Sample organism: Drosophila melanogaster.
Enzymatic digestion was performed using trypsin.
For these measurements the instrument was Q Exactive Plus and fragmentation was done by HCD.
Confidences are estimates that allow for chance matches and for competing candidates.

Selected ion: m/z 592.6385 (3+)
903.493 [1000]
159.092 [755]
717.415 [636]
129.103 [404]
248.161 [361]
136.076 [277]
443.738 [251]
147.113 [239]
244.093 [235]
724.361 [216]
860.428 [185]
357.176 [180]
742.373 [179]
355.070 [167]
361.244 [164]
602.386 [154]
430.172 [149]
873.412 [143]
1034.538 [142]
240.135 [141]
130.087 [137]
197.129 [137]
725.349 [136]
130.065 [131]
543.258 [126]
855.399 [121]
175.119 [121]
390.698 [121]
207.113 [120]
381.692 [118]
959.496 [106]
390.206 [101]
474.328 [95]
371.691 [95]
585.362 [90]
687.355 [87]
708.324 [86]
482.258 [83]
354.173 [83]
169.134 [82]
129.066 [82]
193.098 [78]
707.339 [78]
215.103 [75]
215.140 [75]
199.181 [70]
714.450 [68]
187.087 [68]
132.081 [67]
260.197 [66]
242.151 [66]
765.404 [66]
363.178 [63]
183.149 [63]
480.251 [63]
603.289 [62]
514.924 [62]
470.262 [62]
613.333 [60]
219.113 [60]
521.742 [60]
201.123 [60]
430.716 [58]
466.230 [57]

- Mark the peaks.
  * 129.103 = y1-18
* 130.087 = y1-17
* 147.113 = y1
* 159.092 = imm W
* 197.129 = int. IT-18
* 215.140 = int. IT
* 240.135 = b2-17
* 242.151 = int. QI
* 244.093 = int. NE
* 248.161 = y2
* 357.176 = int. EIN
* 361.244 = y3
* 363.178 = b6-17^2
* 371.691 = b6^2
* 430.172 = int. WDQ
* 443.738 = y7-17^2
* 470.262 = int. DQII
* 474.328 = y4
* 482.258 = b4-17
* 521.742 = b8-17^2
* 543.258 = int. WDQI
* 585.362 = y5-17
* 602.386 = y5
* 613.333 = b5
* 717.415 = y6
* 724.361 = b6-18
* 725.349 = b6-17
* 742.373 = b6
* 855.399 = b7-18
* 873.412 = b7
* 903.493 = y7
* 1034.538 = y8

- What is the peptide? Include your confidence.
  QKEINEMWDQIITK
Conf.: firm

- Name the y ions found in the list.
  y1, y2, y3, y4, y5, y6, y7 and y8.